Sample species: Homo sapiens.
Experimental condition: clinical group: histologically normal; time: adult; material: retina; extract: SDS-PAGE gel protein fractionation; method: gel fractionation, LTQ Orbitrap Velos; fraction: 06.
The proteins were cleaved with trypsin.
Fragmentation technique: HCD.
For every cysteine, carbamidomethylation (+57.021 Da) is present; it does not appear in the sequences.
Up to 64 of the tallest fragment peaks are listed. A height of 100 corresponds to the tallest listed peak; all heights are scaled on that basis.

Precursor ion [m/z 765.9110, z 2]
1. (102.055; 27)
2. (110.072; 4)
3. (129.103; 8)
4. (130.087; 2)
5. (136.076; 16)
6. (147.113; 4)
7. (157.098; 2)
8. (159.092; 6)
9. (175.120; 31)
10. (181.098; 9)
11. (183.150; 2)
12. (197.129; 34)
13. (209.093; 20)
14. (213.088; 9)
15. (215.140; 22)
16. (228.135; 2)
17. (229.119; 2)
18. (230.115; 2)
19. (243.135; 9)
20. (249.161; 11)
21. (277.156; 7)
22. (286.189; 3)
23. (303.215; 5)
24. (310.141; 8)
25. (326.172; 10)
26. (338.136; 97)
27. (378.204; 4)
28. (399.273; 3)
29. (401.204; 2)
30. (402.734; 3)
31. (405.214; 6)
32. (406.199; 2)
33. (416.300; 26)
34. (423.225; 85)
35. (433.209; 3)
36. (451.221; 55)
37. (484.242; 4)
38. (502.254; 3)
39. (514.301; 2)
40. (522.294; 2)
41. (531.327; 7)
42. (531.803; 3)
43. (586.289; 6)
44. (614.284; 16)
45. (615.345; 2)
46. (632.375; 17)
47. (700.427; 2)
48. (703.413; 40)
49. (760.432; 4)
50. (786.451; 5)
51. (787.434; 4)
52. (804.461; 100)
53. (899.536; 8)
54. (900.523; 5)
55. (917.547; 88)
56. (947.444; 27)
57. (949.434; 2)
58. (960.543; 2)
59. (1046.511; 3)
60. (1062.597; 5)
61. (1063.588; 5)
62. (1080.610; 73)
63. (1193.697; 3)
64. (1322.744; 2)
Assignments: {"y_1": 175.12, "y_2": 303.22, "y_3": 416.30, "y_4": 531.33, "y_5": 632.38, "y_6": 703.41, "y_7": 804.46, "y_7++": 402.73, "y_8": 917.55, "y_9": 1080.61, "y_10": 1193.70, "y_11": 1322.74, "b_2": 209.09, "b_3": 338.14, "b_4": 451.22, "b_5": 614.28, "y_2-NH3": 286.19, "y_3-NH3": 399.27, "y_4-NH3": 514.30, "y_5-NH3": 615.35, "y_7-H2O": 786.45, "y_7-NH3": 787.43, "y_8-H2O": 899.54, "y_8-NH3": 900.52, "y_9-H2O": 1062.60, "y_9-NH3": 1063.59, "y_9-H2O++": 531.80, "b_4-H2O": 433.21, "a_2": 181.10, "a_3": 310.14, "a_4": 423.23, "a_5": 586.29, "LT-H2O internal": 197.13, "LT internal": 215.14, "DL internal": 229.12, "EI internal": 243.14, "IY-CO internal": 249.16, "IY internal": 277.16, "YLT internal": 378.20, "ATDL internal": 401.20, "EIY internal": 406.20, "imm. E": 102.06, "imm. Y": 136.08}
Sequences that fit:
1) [Gln->pyro-Glu]-QPEIYLTATDLKR (99%)
Mods: cyclisation to pyroglutamate on the N-terminus
Formula: C69H111N17O22
Monoisotopic mass: 1529.8090 Da
Error: -1.0 ppm
Share of listed intensity explained: 89%
Cleavages seen: 11 of 12
Protein match: Interphotoreceptor matrix proteoglycan 1 (IMPG1, Q17R60)
Location: 345-357
Precursor neutral mass: 1529.807 Da